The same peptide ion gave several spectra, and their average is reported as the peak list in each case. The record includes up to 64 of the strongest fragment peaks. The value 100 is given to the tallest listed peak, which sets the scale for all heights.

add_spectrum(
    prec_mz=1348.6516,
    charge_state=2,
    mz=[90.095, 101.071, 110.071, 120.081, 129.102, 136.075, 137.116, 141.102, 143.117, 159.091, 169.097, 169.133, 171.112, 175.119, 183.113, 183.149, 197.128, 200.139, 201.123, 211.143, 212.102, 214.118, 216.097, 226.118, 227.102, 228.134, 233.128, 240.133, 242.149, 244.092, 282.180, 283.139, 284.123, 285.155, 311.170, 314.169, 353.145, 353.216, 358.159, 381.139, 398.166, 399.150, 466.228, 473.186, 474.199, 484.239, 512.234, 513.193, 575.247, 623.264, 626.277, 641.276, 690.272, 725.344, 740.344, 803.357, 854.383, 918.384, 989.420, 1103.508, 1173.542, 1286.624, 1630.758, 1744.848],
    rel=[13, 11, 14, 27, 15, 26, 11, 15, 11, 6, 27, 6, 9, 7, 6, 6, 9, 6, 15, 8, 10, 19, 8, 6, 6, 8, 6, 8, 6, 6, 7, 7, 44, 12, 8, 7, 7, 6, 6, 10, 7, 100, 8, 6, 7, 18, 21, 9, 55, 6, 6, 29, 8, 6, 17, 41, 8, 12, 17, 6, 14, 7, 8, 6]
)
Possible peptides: {"VNPADDIEVINTELALADLDTC(cam)ER(+10)": "confident"}
Molecular formula: C106[13C]6H184N26[15N]4O44S; Explained intensity: 50%; Bonds covered: 14 of 23; From protein: Ribosome-binding ATPase YchF (ychF, P0ABU2); Protein positions: 119-142; Species: Escherichia coli; Order not fixed by the main ion series: V1-N2, A4-I7, V9-I10, N11-E13, A15-L16, E23-R24
Labelled peaks: 214.118 = b2+, 283.139 = internal NPA, 284.123 = internal PAD, 311.170 = b3+, 314.169 = y2+, 358.159 = internal DIE, 398.166 = internal NPAD, 399.150 = internal PADD, 473.186 = internal DDIE, 474.199 = y3+, 512.234 = internal PADDI, 575.247 = y4+, 641.276 = internal PADDIE, 690.272 = y5+, 725.344 = b7+, 803.357 = y6+, 854.383 = b8+, 918.384 = y7+, 989.420 = y8+, 1173.542 = y10+, 1286.624 = y11+, 1630.758 = y14+

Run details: The sample derives from Escherichia coli. Dissociation method: HCD.